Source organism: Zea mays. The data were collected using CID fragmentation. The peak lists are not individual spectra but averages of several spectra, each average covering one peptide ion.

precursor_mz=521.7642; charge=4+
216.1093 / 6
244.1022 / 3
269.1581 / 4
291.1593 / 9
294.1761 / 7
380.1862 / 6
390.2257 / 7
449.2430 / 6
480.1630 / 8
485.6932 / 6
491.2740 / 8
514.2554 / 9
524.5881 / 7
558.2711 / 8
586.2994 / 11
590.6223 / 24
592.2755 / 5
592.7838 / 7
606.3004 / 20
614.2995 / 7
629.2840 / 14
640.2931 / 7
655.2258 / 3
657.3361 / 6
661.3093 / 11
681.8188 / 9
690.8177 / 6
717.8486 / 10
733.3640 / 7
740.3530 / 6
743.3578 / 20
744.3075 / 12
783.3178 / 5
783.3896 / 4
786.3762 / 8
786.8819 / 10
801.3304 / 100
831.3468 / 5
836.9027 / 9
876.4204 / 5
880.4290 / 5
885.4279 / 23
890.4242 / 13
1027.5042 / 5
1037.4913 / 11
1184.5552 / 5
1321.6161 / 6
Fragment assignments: 291.1593 (y3 +SGK) | 390.2257 (y4 +V) | 491.2740 (y5 +T) | 606.3004 (y6 +D) | 743.3578 (y7 +H) | 890.4242 (y8 +F) | 1037.4913 (y9 +F) | 1184.5552 (y10 +F) | 592.7838 (y10^2) | 1321.6161 (y11 +H) | 661.3093 (y11^2) | 717.8486 (y12^2 +L) | 786.3762 (y13^2 +H) | 524.5881 (y13^3) | 836.9027 (y14^2 +T) | 558.2711 (y14^3) | 885.4279 (y15^2 +P) | 590.6223 (y15^3) | 614.2995 (y16^3 +A) | 876.4204 (y15-H2O^2) | 449.2430 (internal PTHL) | 586.2994 (internal PTHLH) | 733.3640 (internal PTHLHF) | 786.8819 (y13^2 13C)
Best match: AATAPTHLHFFFHDTVSGK, probability 99%
Modified residues: none | Monoisotopic mass: 2083.0276 Da | Bonds covered: 14 of 18